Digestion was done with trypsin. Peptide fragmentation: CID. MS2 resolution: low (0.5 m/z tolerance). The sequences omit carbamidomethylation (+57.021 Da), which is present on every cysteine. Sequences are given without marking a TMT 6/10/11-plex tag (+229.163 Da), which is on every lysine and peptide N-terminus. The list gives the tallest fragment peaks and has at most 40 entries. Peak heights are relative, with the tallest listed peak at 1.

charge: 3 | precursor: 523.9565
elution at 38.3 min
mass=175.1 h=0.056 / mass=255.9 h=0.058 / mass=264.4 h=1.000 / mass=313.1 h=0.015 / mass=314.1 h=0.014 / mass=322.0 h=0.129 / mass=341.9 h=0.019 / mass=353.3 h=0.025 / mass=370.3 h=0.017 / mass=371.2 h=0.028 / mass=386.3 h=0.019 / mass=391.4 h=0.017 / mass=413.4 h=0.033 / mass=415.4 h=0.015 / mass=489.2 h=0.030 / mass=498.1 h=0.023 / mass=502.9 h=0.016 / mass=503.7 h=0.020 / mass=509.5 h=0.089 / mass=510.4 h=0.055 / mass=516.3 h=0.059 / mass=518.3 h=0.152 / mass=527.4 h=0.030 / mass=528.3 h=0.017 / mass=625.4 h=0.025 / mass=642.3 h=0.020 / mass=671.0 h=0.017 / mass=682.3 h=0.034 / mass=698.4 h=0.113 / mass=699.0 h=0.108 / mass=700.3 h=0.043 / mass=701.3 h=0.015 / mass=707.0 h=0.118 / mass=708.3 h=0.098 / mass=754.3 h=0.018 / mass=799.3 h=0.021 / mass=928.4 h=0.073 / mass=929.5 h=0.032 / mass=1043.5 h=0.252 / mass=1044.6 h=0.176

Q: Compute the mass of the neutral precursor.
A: The neutral mass is 1568.848 Da, from (m/z − 1.00728) × 3.

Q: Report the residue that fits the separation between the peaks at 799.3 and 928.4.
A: They sit 129.1 apart, and that matches glutamate (E) (residue mass 129.0).

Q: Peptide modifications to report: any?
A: Negative.

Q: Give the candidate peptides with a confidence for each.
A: ANTPSVEDPVRR (very high)

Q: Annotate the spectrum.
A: 175.1 (y1), 264.4 (y4(2+)), 322.0 (y5(2+)), 516.3 (b3), 518.3 (prec-H2O(3+)), 527.4 (y4), 625.4 (y5-NH3), 642.3 (y5), 682.3 (b5-H2O), 698.4 (b11(2+)), 700.3 (b5), 701.3 (b5 iso1), 799.3 (b6), 928.4 (b7), 929.5 (b7 iso1), 1043.5 (b8), 1044.6 (b8 iso1)